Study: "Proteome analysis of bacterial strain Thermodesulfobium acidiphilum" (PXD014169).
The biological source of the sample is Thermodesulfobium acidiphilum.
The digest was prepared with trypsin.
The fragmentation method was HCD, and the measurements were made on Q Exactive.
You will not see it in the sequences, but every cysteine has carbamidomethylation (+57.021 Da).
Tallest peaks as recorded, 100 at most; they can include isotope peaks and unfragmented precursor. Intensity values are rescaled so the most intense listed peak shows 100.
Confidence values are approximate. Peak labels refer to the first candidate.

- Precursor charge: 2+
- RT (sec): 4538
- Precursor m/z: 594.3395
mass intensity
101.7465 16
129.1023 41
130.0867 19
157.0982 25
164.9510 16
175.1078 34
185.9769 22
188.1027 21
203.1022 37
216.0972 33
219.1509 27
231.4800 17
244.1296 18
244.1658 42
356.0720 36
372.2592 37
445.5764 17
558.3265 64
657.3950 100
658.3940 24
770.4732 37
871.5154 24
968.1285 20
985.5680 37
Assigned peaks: 657.3950 [y6+]; 558.3265 [y5+]; 244.1658 [y2+]; 129.1023 [y1-H2O+]; 770.4732 [y7+]; 985.5680 [y9+]; 203.1022 [b2+]; 372.2592 [y3+]; 175.1078 [a2+]; 216.0972 [int TN]; 871.5154 [y8+]; 658.3940 [y6+ iso1]; 188.1027 [int TN-CO]; 130.0867 [y1-NH3+]; 244.1296 [int DK]
Peptide candidates: {"TTNTLVADKPK": "90%"}
Molecular formula: C51H90N14O18
Monoisotopic mass: 1186.6558 Da
Bond coverage: 7 of 10
Organism: Thermodesulfobium acidiphilum
Precursor neutral mass: 1186.664 Da